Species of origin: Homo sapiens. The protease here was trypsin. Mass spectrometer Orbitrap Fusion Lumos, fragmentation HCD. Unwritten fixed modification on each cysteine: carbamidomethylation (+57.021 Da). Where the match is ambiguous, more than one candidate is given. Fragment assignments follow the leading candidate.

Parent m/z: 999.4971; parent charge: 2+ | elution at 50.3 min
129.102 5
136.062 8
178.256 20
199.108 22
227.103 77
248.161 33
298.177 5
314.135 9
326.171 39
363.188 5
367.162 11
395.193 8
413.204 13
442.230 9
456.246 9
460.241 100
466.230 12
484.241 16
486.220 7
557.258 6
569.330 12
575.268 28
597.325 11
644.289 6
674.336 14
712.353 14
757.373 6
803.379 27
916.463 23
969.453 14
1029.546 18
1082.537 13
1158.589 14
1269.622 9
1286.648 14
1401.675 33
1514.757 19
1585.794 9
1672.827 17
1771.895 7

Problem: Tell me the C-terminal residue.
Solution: K, that is, lysine.

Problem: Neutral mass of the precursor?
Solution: The expression (m/z − 1.00728) × 2 evaluates to 1996.980 Da.

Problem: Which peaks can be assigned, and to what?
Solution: [(129.102, "y1-18"), (199.108, "a2"), (227.103, "b2"), (248.161, "y2"), (298.177, "a3"), (314.135, "PDT internal"), (326.171, "b3"), (363.188, "y3"), (395.193, "b4-18"), (413.204, "b4"), (442.230, "y4-18"), (456.246, "a5"), (460.241, "y4"), (466.230, "b5-18"), (484.241, "b5"), (486.220, "LDQE internal"), (557.258, "y5-18"), (569.330, "a6"), (575.268, "y5"), (597.325, "b6"), (674.336, "y6"), (712.353, "b7"), (803.379, "y7"), (916.463, "y8"), (969.453, "b9"), (1029.546, "y9"), (1082.537, "b10"), (1158.589, "y10"), (1269.622, "y11-17"), (1286.648, "y11"), (1401.675, "y12"), (1514.757, "y13"), (1585.794, "y14"), (1672.827, "y15"), (1771.895, "y16")]

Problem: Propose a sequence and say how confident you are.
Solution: PEVSALDQEIIEVDPDTK
Confidence: 99%
Runners-up: none found

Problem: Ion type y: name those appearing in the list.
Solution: y2, y3, y4, y5, y6, y7, y8, y9, y10, y11, y12, y13, y14, y15 and y16.

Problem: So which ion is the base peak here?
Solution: For m/z 460.241, the assignment is y4: the last 4 residues (PDTK), charge 1+.

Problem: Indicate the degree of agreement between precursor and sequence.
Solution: Against the calculated m/z of 999.4993, the error is -2.2 ppm.

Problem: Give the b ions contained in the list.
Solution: b2, b3, b4, b5, b6, b7, b9 and b10.